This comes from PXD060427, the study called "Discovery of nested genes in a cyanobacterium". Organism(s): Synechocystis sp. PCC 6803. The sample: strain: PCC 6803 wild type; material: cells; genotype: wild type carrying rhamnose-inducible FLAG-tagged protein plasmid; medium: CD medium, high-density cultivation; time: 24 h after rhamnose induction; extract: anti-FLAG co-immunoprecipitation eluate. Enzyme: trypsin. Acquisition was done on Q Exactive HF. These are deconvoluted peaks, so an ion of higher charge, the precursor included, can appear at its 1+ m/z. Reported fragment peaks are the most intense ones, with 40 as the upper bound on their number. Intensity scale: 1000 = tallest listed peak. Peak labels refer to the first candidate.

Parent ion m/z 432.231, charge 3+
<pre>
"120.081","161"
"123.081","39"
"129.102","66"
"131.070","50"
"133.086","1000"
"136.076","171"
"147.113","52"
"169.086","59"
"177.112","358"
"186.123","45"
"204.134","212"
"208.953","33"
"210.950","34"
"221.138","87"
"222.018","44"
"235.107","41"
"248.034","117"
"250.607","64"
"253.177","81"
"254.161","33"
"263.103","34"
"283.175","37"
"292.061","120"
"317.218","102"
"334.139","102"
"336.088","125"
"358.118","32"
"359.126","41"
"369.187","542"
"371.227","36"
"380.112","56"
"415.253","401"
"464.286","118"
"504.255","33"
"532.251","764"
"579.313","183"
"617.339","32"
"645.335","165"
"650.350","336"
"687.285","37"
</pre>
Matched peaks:
mz,ion
120.081,F immonium
129.102,y(1)-H2O
136.076,Y immonium
147.113,y(1)
186.123,y(2)-H2O
204.134,y(2)
235.107,internal-DF-CO
254.161,b(2)
263.103,internal-DF
317.218,y(3)
334.139,internal-ADF
369.187,b(3)
464.286,y(4)
504.255,a(4)
532.251,b(4)
579.313,y(5)
617.339,a(5)
645.335,b(5)
650.350,y(6)
Top candidate: RPDYIADFLGK - 99%
Molecular formula: C60H91N15O17; Calculated monoisotopic mass: 1293.6717 Da; Intensity explained: 53%; Backbone bonds with an ion: 9 of 10; Organism: Synechocystis sp.